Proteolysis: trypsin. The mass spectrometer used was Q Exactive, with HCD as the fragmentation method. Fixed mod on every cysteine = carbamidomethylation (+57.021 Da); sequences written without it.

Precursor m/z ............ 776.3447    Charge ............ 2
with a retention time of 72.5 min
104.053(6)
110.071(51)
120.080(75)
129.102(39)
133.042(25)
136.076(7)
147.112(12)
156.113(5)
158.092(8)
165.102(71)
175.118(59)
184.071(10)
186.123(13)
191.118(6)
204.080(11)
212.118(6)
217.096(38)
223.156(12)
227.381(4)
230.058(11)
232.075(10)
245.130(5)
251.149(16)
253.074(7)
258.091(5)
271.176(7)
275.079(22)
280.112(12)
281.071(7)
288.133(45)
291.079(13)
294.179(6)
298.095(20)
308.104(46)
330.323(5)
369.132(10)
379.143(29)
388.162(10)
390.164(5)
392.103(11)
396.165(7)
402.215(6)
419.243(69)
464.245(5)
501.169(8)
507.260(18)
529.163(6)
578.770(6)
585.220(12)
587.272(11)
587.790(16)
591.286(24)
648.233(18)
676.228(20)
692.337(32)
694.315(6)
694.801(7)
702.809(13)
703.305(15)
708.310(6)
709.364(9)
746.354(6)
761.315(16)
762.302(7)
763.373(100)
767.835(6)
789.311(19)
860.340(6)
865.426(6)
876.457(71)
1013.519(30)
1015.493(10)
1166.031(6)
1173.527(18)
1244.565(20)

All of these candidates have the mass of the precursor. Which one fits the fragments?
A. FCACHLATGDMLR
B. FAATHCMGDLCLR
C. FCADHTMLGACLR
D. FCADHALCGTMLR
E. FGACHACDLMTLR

A.

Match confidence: 99%
Fragment assignments: 175.118 = y1; 419.243 = y3; 591.286 = y5; 692.337 = y6; 763.373 = y7; 876.457 = y8; 1013.519 = y9; 507.260 = y9(2+); 1173.527 = y10; 587.272 = y10(2+); 1244.565 = y11; 702.809 = y12(2+); 308.104 = b2; 379.143 = b3; 676.228 = b5; 789.311 = b6; 860.340 = b7; 158.092 = y1-NH3; 271.176 = y2-NH3; 402.215 = y3-NH3; 746.354 = y7-NH3; 578.770 = y10-NH3(2+); 280.112 = a2; 648.233 = a5; 761.315 = a6; 767.835 = p-NH3(2+); 204.080 = int(CA-CO); 223.156 = int(HL-CO); 232.075 = int(CA); 245.130 = int(ML); 251.149 = int(HL); 298.095 = int(CH); 369.132 = int(ACH); 392.103 = int(CAC); 529.163 = int(CACH); 104.053 = imm M; 110.071 = imm H; 120.080 = imm F; 133.042 = imm C(cam); 703.305 = y12(2+)+i